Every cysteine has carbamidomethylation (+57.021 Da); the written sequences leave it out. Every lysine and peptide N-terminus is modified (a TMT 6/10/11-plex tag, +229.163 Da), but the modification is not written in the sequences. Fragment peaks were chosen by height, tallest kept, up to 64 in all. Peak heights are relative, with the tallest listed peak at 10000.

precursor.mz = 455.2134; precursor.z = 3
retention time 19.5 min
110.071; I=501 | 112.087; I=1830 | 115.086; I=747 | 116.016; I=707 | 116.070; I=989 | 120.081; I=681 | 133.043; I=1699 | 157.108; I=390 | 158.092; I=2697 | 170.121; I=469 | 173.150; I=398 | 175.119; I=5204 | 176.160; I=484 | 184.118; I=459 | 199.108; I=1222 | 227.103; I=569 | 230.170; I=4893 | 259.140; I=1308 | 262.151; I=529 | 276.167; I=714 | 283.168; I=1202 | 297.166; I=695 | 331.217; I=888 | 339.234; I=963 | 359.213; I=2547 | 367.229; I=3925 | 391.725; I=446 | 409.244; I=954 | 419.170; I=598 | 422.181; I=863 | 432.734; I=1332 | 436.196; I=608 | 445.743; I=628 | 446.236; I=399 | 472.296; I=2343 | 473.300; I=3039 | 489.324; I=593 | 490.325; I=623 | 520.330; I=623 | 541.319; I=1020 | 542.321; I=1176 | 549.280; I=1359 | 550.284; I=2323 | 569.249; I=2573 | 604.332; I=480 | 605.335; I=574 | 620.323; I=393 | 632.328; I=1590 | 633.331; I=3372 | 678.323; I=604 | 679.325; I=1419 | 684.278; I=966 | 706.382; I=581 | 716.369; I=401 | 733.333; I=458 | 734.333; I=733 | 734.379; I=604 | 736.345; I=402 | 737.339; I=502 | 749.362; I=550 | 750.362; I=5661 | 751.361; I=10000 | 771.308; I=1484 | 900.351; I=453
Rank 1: HPESN[Deamidated]FCSR, probability 99%
Mods: deamidation on N5
Formula: C54[13C]4H87N16[15N]O19S
Matched intensity: 34%
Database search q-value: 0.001
Neutral mass: 1362.618 Da
Residues whose order the peaks leave open: none
Fragment matches:
110.071; I=501 <Imm-H> | 112.087; I=1830 <Imm-R-NH3> | 115.086; I=747 <n/a> | 116.016; I=707 <n/a> | 116.070; I=989 <n/a> | 120.081; I=681 <Imm-F> | 133.043; I=1699 <Imm-C(cam)> | 157.108; I=390 <y1-H2O+> | 158.092; I=2697 <y1-NH3+> | 170.121; I=469 <n/a> | 173.150; I=398 <n/a> | 175.119; I=5204 <y1+> | 176.160; I=484 <n/a> | 184.118; I=459 <b1++> | 199.108; I=1222 <n/a> | 227.103; I=569 <n/a> | 230.170; I=4893 <whole tag> | 259.140; I=1308 <n/a> | 262.151; I=529 <y2+> | 276.167; I=714 <n/a> | 283.168; I=1202 <n/a> | 297.166; I=695 <b3++> | 331.217; I=888 <n/a> | 339.234; I=963 <a1+> | 359.213; I=2547 <n/a> | 367.229; I=3925 <b1+> | 391.725; I=446 <n/a> | 409.244; I=954 <n/a> | 419.170; I=598 <n/a> | 422.181; I=863 <y3+> | 432.734; I=1332 <n/a> | 436.196; I=608 <n/a> | 445.743; I=628 <n/a> | 446.236; I=399 <n/a> | 472.296; I=2343 <n/a> | 473.300; I=3039 <n/a> | 489.324; I=593 <n/a> | 490.325; I=623 <n/a> | 520.330; I=623 <n/a> | 541.319; I=1020 <n/a> | 542.321; I=1176 <n/a> | 549.280; I=1359 <n/a> | 550.284; I=2323 <n/a> | 569.249; I=2573 <y4+> | 604.332; I=480 <n/a> | 605.335; I=574 <n/a> | 620.323; I=393 <n/a> | 632.328; I=1590 <n/a> | 633.331; I=3372 <n/a> | 678.323; I=604 <n/a> | 679.325; I=1419 <n/a> | 684.278; I=966 <y5+> | 706.382; I=581 <n/a> | 716.369; I=401 <n/a> | 733.333; I=458 <n/a> | 734.333; I=733 <n/a> | 734.379; I=604 <n/a> | 736.345; I=402 <n/a> | 737.339; I=502 <n/a> | 749.362; I=550 <n/a> | 750.362; I=5661 <n/a> | 751.361; I=10000 <n/a> | 771.308; I=1484 <y6+> | 900.351; I=453 <y7+>

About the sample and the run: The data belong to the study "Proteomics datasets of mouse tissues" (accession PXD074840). Sample: Mus musculus. Conditions of this sample: strain: C57BL/6N; sex: male and female mixed in TMT set. Proteins were proteolysed with trypsin. Measured on Orbitrap Exploris 240 (HCD).